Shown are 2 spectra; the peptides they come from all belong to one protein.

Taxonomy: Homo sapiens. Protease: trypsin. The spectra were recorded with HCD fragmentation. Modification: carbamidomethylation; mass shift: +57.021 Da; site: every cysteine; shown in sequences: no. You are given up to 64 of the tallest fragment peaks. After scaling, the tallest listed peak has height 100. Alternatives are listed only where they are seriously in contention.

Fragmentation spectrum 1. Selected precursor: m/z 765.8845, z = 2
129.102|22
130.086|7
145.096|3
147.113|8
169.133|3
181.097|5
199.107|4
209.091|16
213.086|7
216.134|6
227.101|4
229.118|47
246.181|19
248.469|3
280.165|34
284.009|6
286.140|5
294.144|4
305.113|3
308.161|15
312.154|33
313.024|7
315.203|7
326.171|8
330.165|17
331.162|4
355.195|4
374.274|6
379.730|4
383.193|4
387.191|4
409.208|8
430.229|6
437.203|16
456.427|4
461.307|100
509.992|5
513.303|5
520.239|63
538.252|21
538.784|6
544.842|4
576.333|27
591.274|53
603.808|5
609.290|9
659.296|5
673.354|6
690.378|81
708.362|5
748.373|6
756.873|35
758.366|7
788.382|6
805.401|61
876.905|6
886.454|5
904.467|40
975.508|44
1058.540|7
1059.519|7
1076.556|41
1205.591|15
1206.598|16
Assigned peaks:
y1-H2O+: 129.102
y1-NH3+: 130.086
y1+: 147.113
a2+: 199.107
b2-H2O+: 209.091
internal-SK: 216.134
b2+: 227.101
internal-VE: 229.118
y2+: 246.181
internal-AVD: 286.140
b3-H2O+: 308.161
internal-VET-H2O: 312.154
internal-SKV: 315.203
b3+: 326.171
internal-VET: 330.165
internal-N(+0.98)SK: 331.162
y3+: 374.274
internal-N(+0.98)SKV: 430.229
b4-H2O+: 437.203
y4+: 461.307
b5-H2O+: 538.252
y10++: 538.784
y5+: 576.333
b6-H2O+: 609.290
y6-NH3+: 673.354
y6+: 690.378
b7-H2O+: 708.362
p-H2O++: 756.873
y7-NH3+: 788.382
y7+: 805.401
y8-H2O+: 886.454
y8+: 904.467
y9+: 975.508
y10-H2O+: 1058.540
y10-NH3+: 1059.519
y10+: 1076.556
y11+: 1205.591
y11+ M+1: 1206.598
First choice: EPVETAVDNN(+0.98)SKVK (0.99)

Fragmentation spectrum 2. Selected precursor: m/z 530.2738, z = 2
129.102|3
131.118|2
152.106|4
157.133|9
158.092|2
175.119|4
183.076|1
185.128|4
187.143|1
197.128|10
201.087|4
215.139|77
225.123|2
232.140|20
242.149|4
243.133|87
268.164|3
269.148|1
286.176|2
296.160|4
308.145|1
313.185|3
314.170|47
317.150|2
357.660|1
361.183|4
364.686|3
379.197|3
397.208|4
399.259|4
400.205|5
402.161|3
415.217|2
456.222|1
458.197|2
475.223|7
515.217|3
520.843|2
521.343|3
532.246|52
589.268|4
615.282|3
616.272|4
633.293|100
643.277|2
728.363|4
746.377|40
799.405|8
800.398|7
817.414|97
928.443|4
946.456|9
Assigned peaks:
internal-AL-CO: 157.133
y1-NH3+: 158.092
y1+: 175.119
internal-AL: 185.128
internal-Q(+0.98)A: 201.087
a2+: 215.139
b2-H2O+: 225.123
y2+: 232.140
b2+: 243.133
a3+: 286.176
b3-H2O+: 296.160
y6-H2O++: 308.145
b3+: 314.170
y6++: 317.150
y3+: 361.183
y7-H2O++: 364.686
y8-H2O++: 400.205
internal-TGNE: 402.161
internal-Q(+0.98)ALT: 415.217
y4-NH3+: 458.197
y4+: 475.223
y5-NH3+: 515.217
y5+: 532.246
y6-H2O+: 615.282
y6-NH3+: 616.272
y6+: 633.293
y7-H2O+: 728.363
y7+: 746.377
y8-H2O+: 799.405
y8+: 817.414
y9-H2O+: 928.443
y9+: 946.456
First choice: LQ(+0.98)ALTGNEGR (0.99)

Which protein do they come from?
Anamorsin (CIAPIN1, Q6FI81).

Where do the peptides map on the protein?
LQALTGNEGR (32-41), EPVETAVDNNSKVK (97-110).

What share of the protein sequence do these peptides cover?
8% (24 of 312 residues).